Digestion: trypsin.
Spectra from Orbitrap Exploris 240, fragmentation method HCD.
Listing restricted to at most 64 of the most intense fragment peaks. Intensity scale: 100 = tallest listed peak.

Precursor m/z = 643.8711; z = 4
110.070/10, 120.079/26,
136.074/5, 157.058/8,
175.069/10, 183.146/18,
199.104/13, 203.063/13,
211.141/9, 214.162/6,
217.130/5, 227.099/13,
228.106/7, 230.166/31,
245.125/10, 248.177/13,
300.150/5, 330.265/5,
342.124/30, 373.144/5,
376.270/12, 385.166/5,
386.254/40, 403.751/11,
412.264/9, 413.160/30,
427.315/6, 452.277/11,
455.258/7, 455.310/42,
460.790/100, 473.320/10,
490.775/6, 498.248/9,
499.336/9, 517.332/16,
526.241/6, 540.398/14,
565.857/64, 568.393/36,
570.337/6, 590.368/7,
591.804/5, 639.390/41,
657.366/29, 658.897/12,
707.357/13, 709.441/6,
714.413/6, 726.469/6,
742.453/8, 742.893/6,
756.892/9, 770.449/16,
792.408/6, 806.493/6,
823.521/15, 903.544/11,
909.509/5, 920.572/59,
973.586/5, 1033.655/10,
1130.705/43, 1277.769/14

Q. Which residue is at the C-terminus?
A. That is lysine (K).

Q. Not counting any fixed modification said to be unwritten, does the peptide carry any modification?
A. Yes, the following: a TMT 6/10/11-plex tag on K4 and a TMT 6/10/11-plex tag on K19.

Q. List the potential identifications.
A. SDPK[TMT6plex]LPEDAIFPLPPPRPK[TMT6plex] (0.99)

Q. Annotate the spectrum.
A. 376.270 y1 | 473.320 y2 | 726.469 y4 | 823.521 y5 | 412.264 y5^2 | 920.572 y6 | 460.790 y6^2 | 1033.655 y7 | 517.332 y7^2 | 1130.705 y8 | 565.857 y8^2 | 1277.769 y9 | 639.390 y9^2 | 203.063 b2 | 657.366 b4 | 770.449 b5 | 591.804 b9^2 | 455.310 y2-18 | 709.441 y4-17 | 806.493 y5-17 | 403.751 y5-17^2 | 903.544 y6-17 | 452.277 y6-17^2 | 175.069 a2 | 742.453 a5 | 183.146 internal LP-28 | 199.104 internal PE-28 | 211.141 internal LP | 217.130 internal FP-28 | 227.099 internal PE | 245.125 internal FP | 300.150 internal DAI | 342.124 internal PED | 413.160 internal PEDA | 455.258 internal FPLP | 526.241 internal PEDAI | 568.393 internal PK[TMT6plex]L | 570.337 internal DPK[TMT6plex] | 909.509 internal PK[TMT6plex]LPED | 120.079 imm(F) | 230.166 tag ion